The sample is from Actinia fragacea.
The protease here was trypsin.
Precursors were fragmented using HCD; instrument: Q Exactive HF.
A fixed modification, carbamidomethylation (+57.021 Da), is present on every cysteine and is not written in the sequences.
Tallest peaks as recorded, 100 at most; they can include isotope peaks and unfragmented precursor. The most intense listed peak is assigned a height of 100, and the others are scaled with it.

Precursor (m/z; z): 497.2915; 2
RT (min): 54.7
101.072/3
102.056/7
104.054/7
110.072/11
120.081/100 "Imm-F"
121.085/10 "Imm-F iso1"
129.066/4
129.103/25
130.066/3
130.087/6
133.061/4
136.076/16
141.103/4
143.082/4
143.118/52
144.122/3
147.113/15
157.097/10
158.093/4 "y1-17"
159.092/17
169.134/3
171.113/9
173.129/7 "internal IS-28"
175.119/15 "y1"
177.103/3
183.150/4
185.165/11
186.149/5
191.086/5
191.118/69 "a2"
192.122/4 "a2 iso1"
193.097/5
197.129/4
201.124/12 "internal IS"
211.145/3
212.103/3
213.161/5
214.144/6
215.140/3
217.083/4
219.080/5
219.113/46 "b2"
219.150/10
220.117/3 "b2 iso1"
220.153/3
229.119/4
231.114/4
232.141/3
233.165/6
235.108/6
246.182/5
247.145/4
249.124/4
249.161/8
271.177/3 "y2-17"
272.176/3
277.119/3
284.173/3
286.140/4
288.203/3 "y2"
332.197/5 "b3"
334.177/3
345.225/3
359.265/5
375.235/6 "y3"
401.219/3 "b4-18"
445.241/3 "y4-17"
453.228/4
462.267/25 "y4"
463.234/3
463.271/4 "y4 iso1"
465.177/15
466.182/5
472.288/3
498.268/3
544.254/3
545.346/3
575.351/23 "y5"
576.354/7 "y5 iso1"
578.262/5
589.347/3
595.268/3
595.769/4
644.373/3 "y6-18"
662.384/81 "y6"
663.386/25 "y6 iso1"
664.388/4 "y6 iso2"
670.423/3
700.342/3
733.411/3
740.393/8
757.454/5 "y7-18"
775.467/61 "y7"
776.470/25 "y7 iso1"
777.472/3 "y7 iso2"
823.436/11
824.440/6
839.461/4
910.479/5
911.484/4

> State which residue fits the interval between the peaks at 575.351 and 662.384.
A residue mass of 87.032, that of serine (S), matches the observed gap of 87.033.

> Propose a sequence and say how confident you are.
AFISLSSLR (0.99)

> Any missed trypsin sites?
No missed cleavages.

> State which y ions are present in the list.
y1, y2, y3, y4, y5, y6 and y7.

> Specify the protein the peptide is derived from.
Arachidonate 5-lipoxygenase-like (LOC116296880, A0A6P8I827, Actinia tenebrosa), residues 573 to 581.

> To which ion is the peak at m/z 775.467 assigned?
It is y7 at m/z 775.467: the last 7 residues (ISLSSLR), charge 1+.